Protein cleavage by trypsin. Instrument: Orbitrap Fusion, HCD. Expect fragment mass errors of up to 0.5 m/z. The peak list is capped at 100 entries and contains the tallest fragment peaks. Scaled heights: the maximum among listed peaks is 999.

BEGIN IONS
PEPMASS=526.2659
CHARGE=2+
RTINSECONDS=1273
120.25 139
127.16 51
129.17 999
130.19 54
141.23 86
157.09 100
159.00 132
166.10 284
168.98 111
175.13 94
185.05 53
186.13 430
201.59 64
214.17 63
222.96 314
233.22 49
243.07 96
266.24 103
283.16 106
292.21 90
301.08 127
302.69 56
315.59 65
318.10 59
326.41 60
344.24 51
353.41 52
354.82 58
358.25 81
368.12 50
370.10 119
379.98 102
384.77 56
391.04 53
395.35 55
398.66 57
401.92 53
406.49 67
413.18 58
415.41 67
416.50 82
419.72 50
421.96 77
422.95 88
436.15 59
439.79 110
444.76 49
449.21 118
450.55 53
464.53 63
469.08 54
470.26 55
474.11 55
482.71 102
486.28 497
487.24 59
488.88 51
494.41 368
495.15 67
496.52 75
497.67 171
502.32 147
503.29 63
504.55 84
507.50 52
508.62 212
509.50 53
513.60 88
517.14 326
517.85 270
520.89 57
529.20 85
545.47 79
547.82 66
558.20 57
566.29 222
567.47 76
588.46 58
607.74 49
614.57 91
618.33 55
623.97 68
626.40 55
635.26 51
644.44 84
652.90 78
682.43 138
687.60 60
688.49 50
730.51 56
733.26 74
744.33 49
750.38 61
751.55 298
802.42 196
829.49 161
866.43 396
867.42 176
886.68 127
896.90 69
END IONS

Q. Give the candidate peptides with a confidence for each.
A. GKDGKPVFGM[Oxidation]
Assignment confidence: confident

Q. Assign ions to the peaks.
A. 166.10 y1 | 222.96 y2 | 370.10 y3 | 566.29 y5 | 751.55 y7 | 866.43 y8 | 186.13 b2 | 301.08 b3 | 358.25 b4 | 486.28 b5 | 292.21 b6^2 | 682.43 b7 | 829.49 b8 | 283.16 b3-H2O | 517.14 prec-H2O^2 | 120.25 immonium F | 487.24 b5 M+1 | 567.47 y5 M+1 | 867.42 y8 M+1

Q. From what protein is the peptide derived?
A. Phosphate-binding protein PstS (pstS, A0A2N9AIF1), residues 339 to 348; it is shared, with other genes numbering 1.